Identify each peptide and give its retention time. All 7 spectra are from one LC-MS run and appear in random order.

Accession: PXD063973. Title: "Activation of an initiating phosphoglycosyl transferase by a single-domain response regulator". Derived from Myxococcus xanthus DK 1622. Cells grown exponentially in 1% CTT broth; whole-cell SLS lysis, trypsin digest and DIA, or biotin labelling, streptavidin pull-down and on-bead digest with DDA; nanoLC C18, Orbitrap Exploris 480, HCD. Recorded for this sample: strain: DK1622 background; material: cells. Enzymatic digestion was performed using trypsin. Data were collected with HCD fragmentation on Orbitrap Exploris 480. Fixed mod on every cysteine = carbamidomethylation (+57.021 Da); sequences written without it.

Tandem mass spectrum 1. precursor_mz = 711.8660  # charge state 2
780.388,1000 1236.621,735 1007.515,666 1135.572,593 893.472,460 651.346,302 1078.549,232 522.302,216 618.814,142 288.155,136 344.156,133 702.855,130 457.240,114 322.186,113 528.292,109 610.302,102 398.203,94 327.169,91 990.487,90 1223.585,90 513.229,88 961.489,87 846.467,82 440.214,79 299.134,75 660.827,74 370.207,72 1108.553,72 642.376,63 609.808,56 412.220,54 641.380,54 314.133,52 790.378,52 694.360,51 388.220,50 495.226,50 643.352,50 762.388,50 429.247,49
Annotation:
ion	m/z
y2 +FR	322.186
y4 +SL	522.302
y5 +E	651.346
y6 +E	780.388
y7 +I	893.472
y8 +N	1007.515
y9 +A	1078.549
y10 +G	1135.572
y11 +T	1236.621
y11^2	618.814
b3 +SVT	288.155
y8-NH3	990.487
y11-H2O^2	609.808
y11-NH3^2	610.302
b4-H2O	327.169
b5-H2O	398.203
b6-NH3	513.229
prec-H2O^2	702.855
internal TGAN	344.156
Rank 1: SVTGANIEESLFR (0.99)
Retention time: 28.1 min

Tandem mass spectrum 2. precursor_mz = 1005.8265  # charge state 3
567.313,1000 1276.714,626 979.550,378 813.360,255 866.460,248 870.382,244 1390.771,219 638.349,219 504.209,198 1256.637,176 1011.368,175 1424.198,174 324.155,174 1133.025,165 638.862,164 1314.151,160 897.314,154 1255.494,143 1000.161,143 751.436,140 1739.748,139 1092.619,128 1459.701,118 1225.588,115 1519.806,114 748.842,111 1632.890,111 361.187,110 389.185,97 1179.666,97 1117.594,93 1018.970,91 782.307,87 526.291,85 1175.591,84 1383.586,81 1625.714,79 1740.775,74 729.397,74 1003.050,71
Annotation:
ion	m/z
y5	567.313
y6 +A	638.349
y7 +I	751.436
y8 +D	866.460
y9 +L	979.550
y10 +I	1092.619
y11 +S	1179.666
y12 +P	1276.714
y12^2	638.862
y13 +N	1390.771
y14 +E	1519.806
y15 +L	1632.890
y18^2 +PFK	1003.050
y20^2 +DN	1117.594
y22^2 +YD	1256.637
y23^2 +D	1314.151
y25^2 +GY	1424.198
y26^2 +A	1459.701
b4	389.185
b5 +D	504.209
b7 +YD	782.307
b8 +D	897.314
b9 +N	1011.368
b11 +PF	1255.494
b12 +K	1383.586
b13^2 +L	748.842
b14 +E	1625.714
b14^2	813.360
b15 +N	1739.748
b15^2	870.382
b18^2 +PSI	1018.970
b20^2 +LD	1133.025
a4	361.187
prec-NH3^3	1000.161
internal PPE	324.155
internal PSILD	526.291
internal PFKLEN	729.397
Rank 1: PAGYDYDDNPFKLENPSILDIAPPEPK (0.99)
Retention time: 34.7 min

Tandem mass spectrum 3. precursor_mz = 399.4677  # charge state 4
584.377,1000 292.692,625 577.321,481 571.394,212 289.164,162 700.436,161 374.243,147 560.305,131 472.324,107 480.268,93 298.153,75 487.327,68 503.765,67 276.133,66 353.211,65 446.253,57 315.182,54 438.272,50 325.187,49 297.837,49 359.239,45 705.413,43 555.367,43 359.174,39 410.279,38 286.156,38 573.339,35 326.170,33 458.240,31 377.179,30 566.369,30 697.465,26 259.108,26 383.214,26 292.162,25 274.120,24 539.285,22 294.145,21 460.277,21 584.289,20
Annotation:
ion	m/z
y3 +HAR	383.214
y4 +P	480.268
y5 +P	577.321
y5^2	289.164
y6 +K	705.413
y6^2	353.211
y7^2 +W	446.253
y7^3	297.837
y8^2 +D	503.765
y9^2 +L	560.305
b2 +FQ	276.133
b3 +T	377.179
b2-NH3	259.108
b3-H2O	359.174
b4-H2O	458.240
Rank 1: FQTVLDWKPPHAR (0.99)
Retention time: 23.0 min

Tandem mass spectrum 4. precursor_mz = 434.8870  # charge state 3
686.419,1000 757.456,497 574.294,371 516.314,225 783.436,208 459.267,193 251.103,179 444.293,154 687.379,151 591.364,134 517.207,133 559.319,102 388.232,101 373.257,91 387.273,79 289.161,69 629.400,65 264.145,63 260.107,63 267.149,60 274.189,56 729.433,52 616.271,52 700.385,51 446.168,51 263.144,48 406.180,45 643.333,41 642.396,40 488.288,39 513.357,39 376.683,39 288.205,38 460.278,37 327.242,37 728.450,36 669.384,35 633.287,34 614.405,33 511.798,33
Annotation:
ion	m/z
y2 +NR	289.161
y3 +V	388.232
y4 +A	459.267
y5 +D	574.294
y6 +I	687.379
b4	446.168
b5 +A	517.207
b6 +V	616.271
Rank 1: ADMQAVIDAVNR (0.99)
Retention time: 25.0 min

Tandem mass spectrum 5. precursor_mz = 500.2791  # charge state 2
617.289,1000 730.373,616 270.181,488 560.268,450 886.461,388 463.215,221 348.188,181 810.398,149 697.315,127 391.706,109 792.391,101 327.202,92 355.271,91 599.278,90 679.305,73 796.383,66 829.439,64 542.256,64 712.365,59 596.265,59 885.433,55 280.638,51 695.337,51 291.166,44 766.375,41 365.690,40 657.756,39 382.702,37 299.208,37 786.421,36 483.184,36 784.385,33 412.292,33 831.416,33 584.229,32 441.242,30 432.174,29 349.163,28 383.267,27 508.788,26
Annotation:
ion	m/z
y3 +SGK	291.166
y4 +G	348.188
y5 +N[Deamidated]	463.215
y6 +P	560.268
y6^2	280.638
y7 +G	617.289
y8 +I	730.373
y8^2	365.690
y9 +V	829.439
y10 +G	886.461
b3 +IGV	270.181
b4 +I	383.267
y6-H2O	542.256
y7-H2O	599.278
y8-H2O	712.365
a4	355.271
internal GVIG	327.202
Rank 1: IGVIGPN[Deamidated]GSGK (0.99)
Retention time: 16.6 min

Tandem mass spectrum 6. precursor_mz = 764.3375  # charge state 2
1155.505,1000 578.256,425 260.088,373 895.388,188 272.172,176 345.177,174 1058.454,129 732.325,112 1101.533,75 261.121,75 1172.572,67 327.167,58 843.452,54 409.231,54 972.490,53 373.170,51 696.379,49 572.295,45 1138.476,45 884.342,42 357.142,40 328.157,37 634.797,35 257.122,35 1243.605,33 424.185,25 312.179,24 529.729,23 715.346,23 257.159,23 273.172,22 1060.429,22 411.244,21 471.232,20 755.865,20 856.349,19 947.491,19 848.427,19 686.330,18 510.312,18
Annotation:
ion	m/z
y2 +PR	272.172
y3 +H	409.231
y4 +Y	572.295
y5 +C	732.325
y6 +Y	895.388
y7 +Y	1058.454
y7^2	529.729
y8 +P	1155.505
y8^2	578.256
y9^2 +I	634.797
b3 +GSD	260.088
b4 +I	373.170
y8-NH3	1138.476
a4	345.177
internal PY	261.121
internal PYY	424.185
internal PYYCYH	884.342
Rank 1: GSDIPYYCYHPR (0.99)
Retention time: 20.3 min

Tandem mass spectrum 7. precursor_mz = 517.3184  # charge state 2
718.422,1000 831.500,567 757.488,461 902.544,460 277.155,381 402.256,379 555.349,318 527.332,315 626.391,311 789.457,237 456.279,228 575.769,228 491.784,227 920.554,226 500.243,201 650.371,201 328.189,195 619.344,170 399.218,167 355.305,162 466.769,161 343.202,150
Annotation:
ion	m/z
y7	757.488
y8 +Y	920.554
b2 +IY	277.155
b5 +VKD	619.344
b6 +V	718.422
b7 +L	831.500
b8 +A	902.544
internal DVL	328.189
internal VKD	343.202
Rank 1: IYVKDVLAL (0.99)
Retention time: 31.0 min